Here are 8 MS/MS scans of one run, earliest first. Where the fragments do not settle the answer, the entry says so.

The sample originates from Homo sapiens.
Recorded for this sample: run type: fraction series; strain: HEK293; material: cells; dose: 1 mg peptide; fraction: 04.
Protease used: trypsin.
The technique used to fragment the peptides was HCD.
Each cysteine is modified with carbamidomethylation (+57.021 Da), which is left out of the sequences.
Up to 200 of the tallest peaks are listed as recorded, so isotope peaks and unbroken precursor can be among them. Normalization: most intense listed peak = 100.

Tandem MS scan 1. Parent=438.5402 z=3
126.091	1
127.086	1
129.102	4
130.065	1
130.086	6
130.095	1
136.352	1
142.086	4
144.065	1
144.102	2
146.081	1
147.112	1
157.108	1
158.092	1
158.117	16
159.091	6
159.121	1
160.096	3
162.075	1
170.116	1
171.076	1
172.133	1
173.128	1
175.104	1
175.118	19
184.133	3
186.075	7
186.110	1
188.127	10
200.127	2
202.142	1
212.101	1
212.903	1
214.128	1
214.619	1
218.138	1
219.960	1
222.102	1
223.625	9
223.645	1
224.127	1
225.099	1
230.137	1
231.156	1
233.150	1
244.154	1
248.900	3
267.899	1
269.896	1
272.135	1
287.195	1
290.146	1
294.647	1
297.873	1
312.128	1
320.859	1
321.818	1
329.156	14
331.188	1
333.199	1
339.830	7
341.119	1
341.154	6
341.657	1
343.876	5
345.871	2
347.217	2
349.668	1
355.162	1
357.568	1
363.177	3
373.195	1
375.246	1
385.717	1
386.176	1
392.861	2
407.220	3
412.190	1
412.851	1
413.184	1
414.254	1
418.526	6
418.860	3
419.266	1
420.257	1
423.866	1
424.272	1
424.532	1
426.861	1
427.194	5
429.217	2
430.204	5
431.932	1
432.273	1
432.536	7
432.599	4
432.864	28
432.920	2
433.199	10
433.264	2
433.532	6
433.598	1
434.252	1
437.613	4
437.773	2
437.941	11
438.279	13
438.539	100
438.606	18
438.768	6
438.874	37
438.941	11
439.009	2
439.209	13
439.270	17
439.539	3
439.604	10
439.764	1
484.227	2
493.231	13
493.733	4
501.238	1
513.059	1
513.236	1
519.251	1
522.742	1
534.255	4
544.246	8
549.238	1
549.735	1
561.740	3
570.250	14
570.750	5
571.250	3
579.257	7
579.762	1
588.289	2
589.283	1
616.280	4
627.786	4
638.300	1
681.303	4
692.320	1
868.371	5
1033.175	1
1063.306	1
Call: RGDTWHDRDR
How sure: secure
Share of listed intensity explained: 55%
Bonds covered: 8 of 9
Species: Homo sapiens
Measured neutral mass: 1312.599 Da
Peak labels: y1-18 157.108; y1-17 158.092; imm(W) 159.091; y1 175.118; b2 214.128; y3-18(2+) 214.619; y3(2+) 223.625; y3(2+) isotope 224.127; y2-18 272.135; y2 290.146; b3-17 312.128; b3 329.156; y5-17(2+) 341.154; y5-17(2+) isotope 341.657; y5(2+) 349.668; b4-18 412.190; y3-17 429.217; b4 430.204; precursor-18(3+) 432.536; precursor-17(3+) 432.864; precursor-17(3+) isotope 433.199; precursor-17(3+) 2nd isotope 433.532; precursor(3+) 438.539; precursor(3+) isotope 438.874; precursor(3+) 2nd isotope 439.209; y7-18(2+) 484.227; y7(2+) 493.231; y7(2+) isotope 493.733; y4-17 544.246; b9-17(2+) 561.740; b9(2+) 570.250; b9(2+) isotope 570.750; b9(2+) 2nd isotope 571.250; y9(2+) 579.257; y9(2+) isotope 579.762; a5 588.289; b5 616.280; y5-17 681.303; b7 868.371

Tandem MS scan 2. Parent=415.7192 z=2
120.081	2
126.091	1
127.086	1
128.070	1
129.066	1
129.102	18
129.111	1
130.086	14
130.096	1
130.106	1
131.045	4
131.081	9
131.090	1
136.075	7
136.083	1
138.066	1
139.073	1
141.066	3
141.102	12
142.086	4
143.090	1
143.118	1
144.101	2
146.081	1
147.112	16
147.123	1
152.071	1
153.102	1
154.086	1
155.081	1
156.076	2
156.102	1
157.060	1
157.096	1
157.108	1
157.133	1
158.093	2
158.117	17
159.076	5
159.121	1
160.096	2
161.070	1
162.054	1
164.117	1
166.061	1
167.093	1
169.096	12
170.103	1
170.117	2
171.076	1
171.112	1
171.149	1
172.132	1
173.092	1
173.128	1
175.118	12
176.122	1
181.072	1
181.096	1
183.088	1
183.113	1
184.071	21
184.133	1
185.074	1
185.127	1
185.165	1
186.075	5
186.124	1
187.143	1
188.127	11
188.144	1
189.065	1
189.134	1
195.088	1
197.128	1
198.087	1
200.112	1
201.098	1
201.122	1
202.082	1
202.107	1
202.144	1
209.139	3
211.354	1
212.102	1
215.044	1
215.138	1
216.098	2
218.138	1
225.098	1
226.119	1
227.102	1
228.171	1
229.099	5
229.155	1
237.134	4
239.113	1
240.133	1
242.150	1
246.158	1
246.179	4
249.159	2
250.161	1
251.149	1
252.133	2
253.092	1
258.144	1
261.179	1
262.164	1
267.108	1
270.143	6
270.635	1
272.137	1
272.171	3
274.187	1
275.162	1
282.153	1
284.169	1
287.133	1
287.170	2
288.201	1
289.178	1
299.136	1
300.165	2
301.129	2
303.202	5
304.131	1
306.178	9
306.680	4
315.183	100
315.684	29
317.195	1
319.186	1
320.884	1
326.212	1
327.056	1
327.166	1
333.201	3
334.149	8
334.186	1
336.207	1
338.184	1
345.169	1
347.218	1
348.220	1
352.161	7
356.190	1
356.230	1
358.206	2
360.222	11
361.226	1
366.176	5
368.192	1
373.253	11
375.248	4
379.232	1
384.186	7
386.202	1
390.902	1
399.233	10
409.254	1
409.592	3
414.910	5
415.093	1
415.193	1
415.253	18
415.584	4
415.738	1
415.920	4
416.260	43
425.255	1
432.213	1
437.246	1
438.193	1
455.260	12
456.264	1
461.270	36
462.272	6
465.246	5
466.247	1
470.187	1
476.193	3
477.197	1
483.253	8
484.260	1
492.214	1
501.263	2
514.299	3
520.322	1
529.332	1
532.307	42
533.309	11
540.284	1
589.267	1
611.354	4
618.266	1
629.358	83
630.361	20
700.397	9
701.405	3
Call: (+43.01)-SAPATGGVK
How sure: secure
Share of listed intensity explained: 62%
Bonds covered: 8 of 8
Measured neutral mass: 829.424 Da
Peak labels: y1-18 129.102; y1-17 130.086; b1 131.045; internal-TG-28 131.081; internal-TG-18 141.066; internal-AP-28 141.102; y1 147.112; internal-AT-18 155.081; internal-GV 157.096; internal-TG 159.076; internal-AP 169.096; internal-AT 173.092; b2-18 184.071; b2-18 isotope 185.074; internal-TGG-18 198.087; b2 202.082; internal-TGG 216.098; y2-18 228.171; y2-17 229.155; internal-APA 240.133; y2 246.179; internal-PAT-18 252.133; y6-17(2+) 258.144; internal-PAT 270.143; internal-ATGG 287.133; b3 299.136; y3 303.202; y7-18(2+) 306.178; y7-18(2+) isotope 306.680; y7(2+) 315.183; y7(2+) isotope 315.684; internal-PATG 327.166; b4-18 352.161; y4 360.222; y4 isotope 361.226; internal-PATGG 384.186; y5 461.270; y5 isotope 462.272; internal-PATGGV 483.253; internal-PATGGV isotope 484.260; y6-18 514.299; y6 532.307; y6 isotope 533.309; y7-18 611.354; y7 629.358; y7 isotope 630.361; y8 700.397; y8 isotope 701.405

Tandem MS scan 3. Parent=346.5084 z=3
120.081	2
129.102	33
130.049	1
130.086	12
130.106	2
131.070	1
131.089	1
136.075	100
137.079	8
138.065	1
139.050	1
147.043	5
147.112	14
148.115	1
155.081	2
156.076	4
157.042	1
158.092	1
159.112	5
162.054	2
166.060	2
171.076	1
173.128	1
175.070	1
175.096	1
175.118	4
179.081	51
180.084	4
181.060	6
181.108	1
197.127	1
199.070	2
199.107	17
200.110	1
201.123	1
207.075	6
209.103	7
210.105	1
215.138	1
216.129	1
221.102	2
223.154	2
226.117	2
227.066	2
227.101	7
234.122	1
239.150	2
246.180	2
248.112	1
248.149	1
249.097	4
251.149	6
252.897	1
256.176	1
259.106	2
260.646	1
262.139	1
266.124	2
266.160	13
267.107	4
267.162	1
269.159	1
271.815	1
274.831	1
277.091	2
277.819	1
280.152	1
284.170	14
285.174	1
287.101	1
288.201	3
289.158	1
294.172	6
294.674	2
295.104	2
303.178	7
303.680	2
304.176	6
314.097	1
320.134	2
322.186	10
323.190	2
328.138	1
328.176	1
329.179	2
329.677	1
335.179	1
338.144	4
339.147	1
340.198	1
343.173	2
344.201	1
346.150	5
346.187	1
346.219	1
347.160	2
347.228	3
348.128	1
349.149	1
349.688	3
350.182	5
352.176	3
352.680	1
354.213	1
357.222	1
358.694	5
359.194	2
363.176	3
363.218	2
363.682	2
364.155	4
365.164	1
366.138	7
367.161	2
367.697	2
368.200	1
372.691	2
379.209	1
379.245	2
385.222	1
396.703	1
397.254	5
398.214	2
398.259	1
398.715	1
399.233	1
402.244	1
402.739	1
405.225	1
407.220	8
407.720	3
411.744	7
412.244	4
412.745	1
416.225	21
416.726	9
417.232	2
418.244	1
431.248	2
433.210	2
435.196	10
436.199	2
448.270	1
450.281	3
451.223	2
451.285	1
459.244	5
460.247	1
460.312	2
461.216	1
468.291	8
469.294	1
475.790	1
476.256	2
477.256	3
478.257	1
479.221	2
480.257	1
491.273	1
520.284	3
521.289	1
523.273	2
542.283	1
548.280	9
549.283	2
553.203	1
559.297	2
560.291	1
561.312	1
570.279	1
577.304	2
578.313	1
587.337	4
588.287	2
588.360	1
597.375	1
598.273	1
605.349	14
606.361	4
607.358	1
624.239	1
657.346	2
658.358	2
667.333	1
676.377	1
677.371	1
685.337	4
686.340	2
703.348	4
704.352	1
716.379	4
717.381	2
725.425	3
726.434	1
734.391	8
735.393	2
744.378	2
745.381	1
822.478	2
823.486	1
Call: (+43.01)-YPEHAIHK
How sure: secure
Share of listed intensity explained: 66%
Bonds covered: 7 of 7
Species: Homo sapiens
Measured neutral mass: 1036.503 Da
Peak labels: y1-18 129.102; y1-17 130.086; y1-18 isotope 130.106; y1-17 isotope 131.089; imm(Y) 136.075; imm(Y) isotope 137.079; y1 147.112; y1 isotope 148.115; a1 179.081; a1 isotope 180.084; internal-HA-28 181.108; internal-PE-28 199.107; internal-PE-28 isotope 200.110; b1 207.075; internal-HA 209.103; internal-HA isotope 210.105; internal-IH-28 223.154; internal-PE 227.101; internal-EH-18 249.097; internal-IH 251.149; y2-18 266.160; internal-EH 267.107; y2-18 isotope 267.162; y7(3+) 277.819; y2 284.170; y2 isotope 285.174; y5(2+) 303.178; y5(2+) isotope 303.680; internal-EHA-18 320.134; internal-HAI 322.186; internal-HAI isotope 323.190; internal-EHA 338.144; internal-EHA isotope 339.147; y6-18(2+) 358.694; y6-18(2+) isotope 359.194; y6(2+) 367.697; y6(2+) isotope 368.200; y3-18 379.245; y3 397.254; y3 isotope 398.259; y7-18(2+) 407.220; y7-18(2+) isotope 407.720; y7(2+) 416.225; y7(2+) isotope 416.726; y7(2+) 2nd isotope 417.232; internal-PEHA 435.196; internal-PEHA isotope 436.199; y4-18 450.281; y4-18 isotope 451.285; internal-HAIH 459.244; internal-HAIH isotope 460.247; y4 468.291; y4 isotope 469.294; internal-PEHAI 548.280; internal-PEHAI isotope 549.283; y5 605.349; internal-PEHAIH 685.337; internal-PEHAIH isotope 686.340; y6-18 716.379; y6-18 isotope 717.381; y6 734.391; y6 isotope 735.393

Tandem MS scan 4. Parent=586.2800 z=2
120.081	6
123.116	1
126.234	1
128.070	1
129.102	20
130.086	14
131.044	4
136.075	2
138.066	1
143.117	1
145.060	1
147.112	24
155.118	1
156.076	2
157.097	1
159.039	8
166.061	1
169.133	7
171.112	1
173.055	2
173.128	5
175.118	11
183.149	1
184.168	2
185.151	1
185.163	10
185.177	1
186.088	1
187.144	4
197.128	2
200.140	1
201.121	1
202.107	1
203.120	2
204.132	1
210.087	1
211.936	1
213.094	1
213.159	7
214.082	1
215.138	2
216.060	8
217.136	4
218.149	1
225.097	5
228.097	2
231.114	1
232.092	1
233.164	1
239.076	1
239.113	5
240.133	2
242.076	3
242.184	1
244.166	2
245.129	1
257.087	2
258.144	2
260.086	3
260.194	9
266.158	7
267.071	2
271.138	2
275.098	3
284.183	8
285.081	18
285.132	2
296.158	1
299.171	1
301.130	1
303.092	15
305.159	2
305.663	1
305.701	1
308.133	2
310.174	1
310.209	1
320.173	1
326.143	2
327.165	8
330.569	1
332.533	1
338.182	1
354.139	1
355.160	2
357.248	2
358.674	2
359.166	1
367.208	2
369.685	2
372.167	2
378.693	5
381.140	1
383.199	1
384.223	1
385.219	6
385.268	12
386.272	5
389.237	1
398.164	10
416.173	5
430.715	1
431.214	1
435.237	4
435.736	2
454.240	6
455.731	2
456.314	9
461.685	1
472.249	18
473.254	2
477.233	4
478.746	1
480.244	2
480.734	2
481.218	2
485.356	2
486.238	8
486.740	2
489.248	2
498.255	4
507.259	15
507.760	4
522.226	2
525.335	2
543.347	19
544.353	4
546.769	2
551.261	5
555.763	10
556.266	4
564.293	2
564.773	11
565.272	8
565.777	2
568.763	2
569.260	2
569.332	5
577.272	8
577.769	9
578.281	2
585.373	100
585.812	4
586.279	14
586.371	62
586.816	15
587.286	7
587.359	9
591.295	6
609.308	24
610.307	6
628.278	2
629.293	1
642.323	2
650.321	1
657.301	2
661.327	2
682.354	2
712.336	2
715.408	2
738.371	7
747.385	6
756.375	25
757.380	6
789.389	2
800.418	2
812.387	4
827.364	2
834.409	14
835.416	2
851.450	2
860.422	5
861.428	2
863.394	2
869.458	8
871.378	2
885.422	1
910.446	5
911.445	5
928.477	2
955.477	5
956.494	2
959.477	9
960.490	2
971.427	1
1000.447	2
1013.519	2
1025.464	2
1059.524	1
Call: (+43.01)-DGSLFHSTHK
How sure: probable
Share of listed intensity explained: 39%
Bonds covered: 8 of 9
Species: Homo sapiens
Measured neutral mass: 1170.545 Da
Peak labels: imm(F) 120.081; y1-18 129.102; y1-17 130.086; a1 131.044; internal-GS 145.060; y1 147.112; b1 159.039; internal-SL-28 173.128; internal-SL 201.121; b2 216.060; internal-HS 225.097; internal-TH 239.113; internal-GSL-18 240.133; internal-GSL 258.144; y2-18 266.158; a3 275.098; b3-18 285.081; internal-FH 285.132; b3 303.092; y5(2+) 305.159; y5(2+) isotope 305.663; internal-HST-18 308.133; internal-HST 326.143; y3-18 367.208; y6-18(2+) 369.685; internal-FHS 372.167; y6(2+) 378.693; y3 385.219; b4-18 398.164; b4 416.173; y7(2+) 435.237; y7(2+) isotope 435.736; y4-18 454.240; y4 472.249; y4 isotope 473.254; y8(2+) 478.746; y9-18(2+) 498.255; y9(2+) 507.259; y9(2+) isotope 507.760; precursor-18(2+) 577.272; precursor-17(2+) 577.769; precursor(2+) 586.279; y5-18 591.295; y5 609.308; y5 isotope 610.307; y6-18 738.371; y6 756.375; y6 isotope 757.380; y7-18 851.450; y7 869.458; y8 956.494; y9 1013.519

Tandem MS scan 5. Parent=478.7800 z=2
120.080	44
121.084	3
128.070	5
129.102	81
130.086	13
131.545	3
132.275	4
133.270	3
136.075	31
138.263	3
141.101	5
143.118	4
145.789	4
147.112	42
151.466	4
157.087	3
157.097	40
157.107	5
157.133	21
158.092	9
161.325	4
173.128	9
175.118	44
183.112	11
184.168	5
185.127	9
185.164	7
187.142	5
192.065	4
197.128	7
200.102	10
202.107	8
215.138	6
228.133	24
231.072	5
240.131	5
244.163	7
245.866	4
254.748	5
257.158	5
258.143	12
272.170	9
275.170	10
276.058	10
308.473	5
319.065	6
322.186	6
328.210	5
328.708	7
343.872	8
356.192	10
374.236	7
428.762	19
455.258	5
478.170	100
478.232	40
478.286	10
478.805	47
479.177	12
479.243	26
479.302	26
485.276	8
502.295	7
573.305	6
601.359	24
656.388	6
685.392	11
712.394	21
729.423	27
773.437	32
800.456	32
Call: (+43.01)-LAQVQVQK
How sure: probable
Share of listed intensity explained: 35%
Bonds covered: 7 of 7
Species: Homo sapiens
Measured neutral mass: 955.545 Da
Peak labels: a1 129.102; y1-17 130.086; y1 147.112; b1 157.097; internal-AQ 200.102; b2 228.133; y2-18 257.158; y2-17 258.143; y2 275.170; b3 356.192; y3 374.236; b4 455.258; y4-17 485.276; y4 502.295; y5 601.359; y6-17 712.394; y6 729.423; y7 800.456

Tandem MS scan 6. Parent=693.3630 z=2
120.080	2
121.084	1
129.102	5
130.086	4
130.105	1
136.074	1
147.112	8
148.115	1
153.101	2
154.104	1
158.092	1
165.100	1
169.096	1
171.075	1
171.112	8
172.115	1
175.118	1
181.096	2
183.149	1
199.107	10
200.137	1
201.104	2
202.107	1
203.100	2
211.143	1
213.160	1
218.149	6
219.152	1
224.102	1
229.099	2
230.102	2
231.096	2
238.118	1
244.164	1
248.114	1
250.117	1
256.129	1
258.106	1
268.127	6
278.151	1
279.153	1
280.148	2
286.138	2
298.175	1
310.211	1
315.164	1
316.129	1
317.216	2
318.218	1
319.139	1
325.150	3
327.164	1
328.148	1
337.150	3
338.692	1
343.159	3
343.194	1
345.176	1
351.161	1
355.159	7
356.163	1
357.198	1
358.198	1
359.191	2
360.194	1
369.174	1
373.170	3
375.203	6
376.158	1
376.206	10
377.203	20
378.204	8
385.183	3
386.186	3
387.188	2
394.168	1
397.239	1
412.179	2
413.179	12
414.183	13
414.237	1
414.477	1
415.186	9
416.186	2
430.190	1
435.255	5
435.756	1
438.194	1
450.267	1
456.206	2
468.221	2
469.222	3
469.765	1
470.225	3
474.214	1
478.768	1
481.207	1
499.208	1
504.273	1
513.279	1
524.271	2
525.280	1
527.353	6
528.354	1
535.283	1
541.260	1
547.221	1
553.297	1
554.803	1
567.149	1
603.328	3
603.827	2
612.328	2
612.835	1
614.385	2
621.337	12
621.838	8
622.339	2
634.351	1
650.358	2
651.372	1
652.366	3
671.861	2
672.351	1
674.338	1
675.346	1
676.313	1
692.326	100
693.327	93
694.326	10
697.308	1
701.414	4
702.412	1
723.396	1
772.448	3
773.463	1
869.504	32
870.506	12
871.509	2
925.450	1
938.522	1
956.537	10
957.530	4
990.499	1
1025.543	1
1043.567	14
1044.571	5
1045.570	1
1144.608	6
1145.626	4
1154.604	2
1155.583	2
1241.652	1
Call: (+43.01)-TPTSSPASSPLVAK
How sure: secure
Share of listed intensity explained: 35%
Bonds covered: 12 of 13
Species: Homo sapiens
Measured neutral mass: 1384.711 Da
Peak labels: y1-18 129.102; y1-17 130.086; y1-18 isotope 130.105; y1 147.112; y1 isotope 148.115; internal-PA 169.096; internal-VA 171.112; internal-VA isotope 172.115; internal-PT-18 181.096; internal-PL-28 183.149; internal-PT 199.107; y2-18 200.137; internal-PL 211.143; internal-LV 213.160; y2 218.149; y2 isotope 219.152; b2-18 224.102; internal-SPA-18 238.118; internal-SPA 256.129; internal-PTS-18 268.127; internal-PTS 286.138; internal-SPL 298.175; internal-PLV 310.211; a3 315.164; y3 317.216; y3 isotope 318.218; b3-18 325.150; b3 343.159; internal-PTSS 373.170; internal-SPLV 397.239; b4-18 412.179; b4 430.190; y9(2+) 435.255; y9(2+) isotope 435.756; y10-18(2+) 469.765; internal-PTSSP 470.225; y10(2+) 478.768; b5-18 499.208; y11-18(2+) 513.279; y5 527.353; y5 isotope 528.354; internal-PTSSPA 541.260; internal-PASSPL 553.297; y13-18(2+) 612.328; y13-18(2+) isotope 612.835; y6 614.385; y13(2+) 621.337; y13(2+) isotope 621.838; y13(2+) 2nd isotope 622.339; y7 701.414; y7 isotope 702.412; y8 772.448; y9 869.504; y9 isotope 870.506; y9 2nd isotope 871.509; y10-18 938.522; y10 956.537; y11 1043.567; y11 isotope 1044.571; y11 2nd isotope 1045.570; y12 1144.608

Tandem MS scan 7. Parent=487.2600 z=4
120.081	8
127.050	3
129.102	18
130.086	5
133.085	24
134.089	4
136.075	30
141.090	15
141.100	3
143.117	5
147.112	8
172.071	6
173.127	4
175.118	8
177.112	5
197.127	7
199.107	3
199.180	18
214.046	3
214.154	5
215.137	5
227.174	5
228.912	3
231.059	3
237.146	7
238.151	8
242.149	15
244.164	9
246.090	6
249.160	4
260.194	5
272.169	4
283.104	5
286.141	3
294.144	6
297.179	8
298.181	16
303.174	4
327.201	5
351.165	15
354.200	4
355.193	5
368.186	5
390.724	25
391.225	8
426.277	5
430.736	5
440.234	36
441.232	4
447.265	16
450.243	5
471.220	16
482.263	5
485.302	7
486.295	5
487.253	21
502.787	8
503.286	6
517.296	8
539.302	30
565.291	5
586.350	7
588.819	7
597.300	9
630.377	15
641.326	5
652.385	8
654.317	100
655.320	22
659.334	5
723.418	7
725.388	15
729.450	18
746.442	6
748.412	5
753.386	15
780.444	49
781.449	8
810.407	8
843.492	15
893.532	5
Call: RPLDDGVGN(+0.98)QLGALVHQR
How sure: uncertain
Close rivals: RPLDDGVGNQ(+0.98)LGALVHQR - outside chance; RPLDDGVGNQLGALVHQR as its M+1 isotope - outside chance
Species: Homo sapiens
Measured neutral mass: 1945.011 Da
Peak labels, taking the likeliest candidate: y1 175.118; internal-QL-28 214.154; internal-DD 231.059; internal-QL 242.149; y2 303.174; y7(2+) 390.724; y7(2+) isotope 391.225; y3 440.234; y8(2+) 447.265; y9-17(2+) 502.787; y9-17(2+) isotope 503.286; y4 539.302; b5 597.300; y5 652.385; b6 654.317; b6 isotope 655.320; y6 723.418; a7 725.388; b7 753.386; y7 780.444; y7 isotope 781.449; b8 810.407; y8 893.532

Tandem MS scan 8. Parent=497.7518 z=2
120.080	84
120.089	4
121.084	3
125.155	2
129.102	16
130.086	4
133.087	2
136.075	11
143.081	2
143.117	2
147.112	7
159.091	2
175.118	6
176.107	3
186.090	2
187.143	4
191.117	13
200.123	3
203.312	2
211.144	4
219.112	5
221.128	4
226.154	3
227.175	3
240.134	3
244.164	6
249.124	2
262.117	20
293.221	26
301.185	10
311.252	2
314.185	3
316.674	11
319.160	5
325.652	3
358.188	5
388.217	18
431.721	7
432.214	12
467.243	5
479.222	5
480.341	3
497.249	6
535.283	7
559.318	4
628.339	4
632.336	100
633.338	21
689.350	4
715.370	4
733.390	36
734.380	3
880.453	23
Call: (+43.01)-AFTPFSGPK
How sure: secure
Share of listed intensity explained: 73%
Bonds covered: 8 of 8
Species: Homo sapiens
Measured neutral mass: 993.489 Da
Peak labels: imm(F) 120.080; imm(F) isotope 121.084; y1-18 129.102; y1-17 130.086; y1 147.112; internal-FT-28 221.128; y2-18 226.154; y2 244.164; internal-FT 249.124; b2 262.117; y3 301.185; y6(2+) 316.674; y7-18(2+) 358.188; y4 388.217; y8-18(2+) 431.721; y8-17(2+) 432.214; y5 535.283; y6 632.336; y6 isotope 633.338; y7-18 715.370; y7 733.390; y8 880.453